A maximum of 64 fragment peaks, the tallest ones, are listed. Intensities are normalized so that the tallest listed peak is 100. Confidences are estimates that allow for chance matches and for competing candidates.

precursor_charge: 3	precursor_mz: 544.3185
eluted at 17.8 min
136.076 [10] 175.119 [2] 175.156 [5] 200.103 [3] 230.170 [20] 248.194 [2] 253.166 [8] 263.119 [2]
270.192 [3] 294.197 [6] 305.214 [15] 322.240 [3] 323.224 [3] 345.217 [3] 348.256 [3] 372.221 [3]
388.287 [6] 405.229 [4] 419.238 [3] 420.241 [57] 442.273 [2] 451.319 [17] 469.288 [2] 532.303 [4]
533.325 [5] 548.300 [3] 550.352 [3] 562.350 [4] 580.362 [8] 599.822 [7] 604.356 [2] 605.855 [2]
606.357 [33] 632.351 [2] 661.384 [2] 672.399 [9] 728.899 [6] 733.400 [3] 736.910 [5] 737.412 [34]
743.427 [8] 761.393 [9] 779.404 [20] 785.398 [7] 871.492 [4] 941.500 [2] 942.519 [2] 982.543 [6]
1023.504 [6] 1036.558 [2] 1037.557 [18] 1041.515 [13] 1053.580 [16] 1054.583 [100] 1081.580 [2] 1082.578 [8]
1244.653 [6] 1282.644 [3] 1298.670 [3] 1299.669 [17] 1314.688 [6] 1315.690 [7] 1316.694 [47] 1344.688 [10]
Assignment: [+304.2071]-DIRAQYEK[+304.2071] - high, 99%
Modified residues: a TMTpro tag on the N-terminus and a TMTpro tag on K8; Calculated monoisotopic mass: 1629.9336 Da; Error: +0.1 ppm; Intensity explained: 28%; Backbone bonds with an ion: 7 of 7; Source protein: Neurofilament light polypeptide (Nefl, P19527); Measured neutral mass: 1629.934 Da
Peak labels: 136.076 imm Y, 305.214 cleaved tag, 345.217 b3²⁺, 420.241 b1, 451.319 y1, 469.288 int(IRAQ), 533.325 b2, 562.350 y2-H2O, 580.362 y2, 606.357 y7²⁺, 672.399 b3-NH3, 743.427 y3, 871.492 y4, 942.519 y5

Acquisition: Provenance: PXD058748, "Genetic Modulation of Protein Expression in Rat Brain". Sample from Rattus norvegicus. The sample: material: whole brain. Peptides were generated by digestion with trypsin. Run on Orbitrap Fusion, fragmented with HCD.